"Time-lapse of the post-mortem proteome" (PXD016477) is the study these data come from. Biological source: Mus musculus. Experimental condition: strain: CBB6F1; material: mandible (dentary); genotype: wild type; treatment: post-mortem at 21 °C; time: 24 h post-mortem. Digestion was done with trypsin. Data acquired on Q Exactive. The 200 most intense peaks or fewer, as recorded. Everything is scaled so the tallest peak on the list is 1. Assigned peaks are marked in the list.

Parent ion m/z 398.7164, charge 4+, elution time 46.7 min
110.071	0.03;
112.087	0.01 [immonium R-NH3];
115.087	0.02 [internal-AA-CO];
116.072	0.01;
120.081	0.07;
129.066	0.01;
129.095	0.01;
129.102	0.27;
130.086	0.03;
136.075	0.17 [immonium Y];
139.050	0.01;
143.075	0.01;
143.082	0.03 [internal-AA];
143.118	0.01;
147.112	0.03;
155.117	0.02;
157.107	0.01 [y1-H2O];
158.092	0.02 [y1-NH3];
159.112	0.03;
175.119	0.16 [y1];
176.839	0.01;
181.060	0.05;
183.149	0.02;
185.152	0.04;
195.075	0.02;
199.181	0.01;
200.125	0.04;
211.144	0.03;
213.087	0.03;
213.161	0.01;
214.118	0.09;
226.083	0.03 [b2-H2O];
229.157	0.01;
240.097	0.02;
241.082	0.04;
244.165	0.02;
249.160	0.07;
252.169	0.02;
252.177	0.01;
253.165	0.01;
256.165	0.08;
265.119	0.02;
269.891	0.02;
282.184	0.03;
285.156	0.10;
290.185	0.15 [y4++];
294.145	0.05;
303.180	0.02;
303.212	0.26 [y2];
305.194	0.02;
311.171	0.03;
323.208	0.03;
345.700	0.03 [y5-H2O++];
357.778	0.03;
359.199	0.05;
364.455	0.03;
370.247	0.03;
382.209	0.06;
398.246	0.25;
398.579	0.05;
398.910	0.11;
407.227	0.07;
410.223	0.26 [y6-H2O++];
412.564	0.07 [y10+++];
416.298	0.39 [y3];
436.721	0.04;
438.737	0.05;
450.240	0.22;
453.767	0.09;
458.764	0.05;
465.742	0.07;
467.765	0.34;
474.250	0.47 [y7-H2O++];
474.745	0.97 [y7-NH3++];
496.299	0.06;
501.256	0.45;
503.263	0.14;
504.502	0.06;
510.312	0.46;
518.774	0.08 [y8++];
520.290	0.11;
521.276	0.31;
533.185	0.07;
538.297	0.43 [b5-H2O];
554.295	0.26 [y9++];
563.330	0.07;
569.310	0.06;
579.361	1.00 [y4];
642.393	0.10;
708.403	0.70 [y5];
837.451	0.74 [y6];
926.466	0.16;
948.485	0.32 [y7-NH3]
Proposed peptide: ENLKAAQEEYIKR - confident, 99%
Elemental formula: C69H114N20O23
Monoisotopic mass: 1590.8366 Da
Explained intensity: 57%
Observed mass: 1590.836 Da
Order not shown by the fragments: E1-L3, A6-Q7